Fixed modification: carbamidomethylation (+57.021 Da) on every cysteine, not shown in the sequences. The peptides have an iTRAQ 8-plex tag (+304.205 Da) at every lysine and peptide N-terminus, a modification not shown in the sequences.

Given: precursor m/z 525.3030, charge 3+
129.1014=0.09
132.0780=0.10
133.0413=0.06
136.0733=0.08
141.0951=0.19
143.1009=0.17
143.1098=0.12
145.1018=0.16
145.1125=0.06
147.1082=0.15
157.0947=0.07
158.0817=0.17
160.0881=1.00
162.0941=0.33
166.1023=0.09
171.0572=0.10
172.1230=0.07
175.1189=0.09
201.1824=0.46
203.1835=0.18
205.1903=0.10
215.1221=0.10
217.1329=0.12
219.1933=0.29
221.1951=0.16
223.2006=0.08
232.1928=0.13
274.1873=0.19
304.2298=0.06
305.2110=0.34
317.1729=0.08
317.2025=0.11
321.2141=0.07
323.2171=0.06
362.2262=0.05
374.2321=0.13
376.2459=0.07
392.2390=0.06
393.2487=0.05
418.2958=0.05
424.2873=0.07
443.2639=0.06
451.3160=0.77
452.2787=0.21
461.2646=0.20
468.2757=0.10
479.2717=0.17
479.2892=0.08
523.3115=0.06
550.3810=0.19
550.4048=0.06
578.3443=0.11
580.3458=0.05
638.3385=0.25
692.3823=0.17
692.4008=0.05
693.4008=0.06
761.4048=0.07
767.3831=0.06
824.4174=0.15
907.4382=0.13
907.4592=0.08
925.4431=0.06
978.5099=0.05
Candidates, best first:
1. FADEGTVVK | near certain, 99%
Modifications: only the fixed ones
Theoretical neutral mass: 1572.8973 Da
Error: -6.4 ppm
Matched intensity: 25%
Bond coverage: 8 of 8
From protein: Putative E3 ubiquitin-protein ligase UBR7 (Ubr7, Q8BU04)
Organism: Mus musculus
Stretches of unproven order: none
Fragment matches:
129.1014=0.09 [?]
132.0780=0.10 [?]
133.0413=0.06 [?]
136.0733=0.08 [?]
141.0951=0.19 [?]
143.1009=0.17 [?]
143.1098=0.12 [?]
145.1018=0.16 [?]
145.1125=0.06 [?]
147.1082=0.15 [?]
157.0947=0.07 [?]
158.0817=0.17 [?]
160.0881=1.00 [?]
162.0941=0.33 [?]
166.1023=0.09 [?]
171.0572=0.10 [?]
172.1230=0.07 [?]
175.1189=0.09 [?]
201.1824=0.46 [?]
203.1835=0.18 [?]
205.1903=0.10 [?]
215.1221=0.10 [?]
217.1329=0.12 [?]
219.1933=0.29 [?]
221.1951=0.16 [?]
223.2006=0.08 [?]
232.1928=0.13 [?]
274.1873=0.19 [?]
304.2298=0.06 [?]
305.2110=0.34 [tag ion]
317.1729=0.08 [?]
317.2025=0.11 [?]
321.2141=0.07 [?]
323.2171=0.06 [?]
362.2262=0.05 [?]
374.2321=0.13 [?]
376.2459=0.07 [?]
392.2390=0.06 [?]
393.2487=0.05 [?]
418.2958=0.05 [?]
424.2873=0.07 [a1]
443.2639=0.06 [?]
451.3160=0.77 [y1]
452.2787=0.21 [b1]
461.2646=0.20 [?]
468.2757=0.10 [?]
479.2717=0.17 [?]
479.2892=0.08 [?]
523.3115=0.06 [b2]
550.3810=0.19 [y2]
550.4048=0.06 [?]
578.3443=0.11 [?]
580.3458=0.05 [?]
638.3385=0.25 [b3]
692.3823=0.17 [?]
692.4008=0.05 [?]
693.4008=0.06 [?]
761.4048=0.07 [?]
767.3831=0.06 [b4]
824.4174=0.15 [b5]
907.4382=0.13 [b6-H2O]
907.4592=0.08 [?]
925.4431=0.06 [b6]
978.5099=0.05 [?]

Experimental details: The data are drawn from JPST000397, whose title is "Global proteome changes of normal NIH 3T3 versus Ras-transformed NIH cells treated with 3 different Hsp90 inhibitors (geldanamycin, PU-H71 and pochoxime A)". Sample species: Mus musculus. An isogenic pair of normal and Ras-transformed NIH-3T3 mouse fibroblasts was used to test how three chemically different Hsp90 inhibitors (geldanamycin, PU-H71, pochoxime A) change the proteome, and whether transformed cells are more sensitive. Cells were treated at IC25 doses or with DMSO for 24 h, and the eight conditions were multiplexed with iTRAQ 8-plex in three biological experiments, each fractionated before LC-MS/MS. Digestion: trypsin. The experiment used TripleTOF 5600 as its mass spectrometer.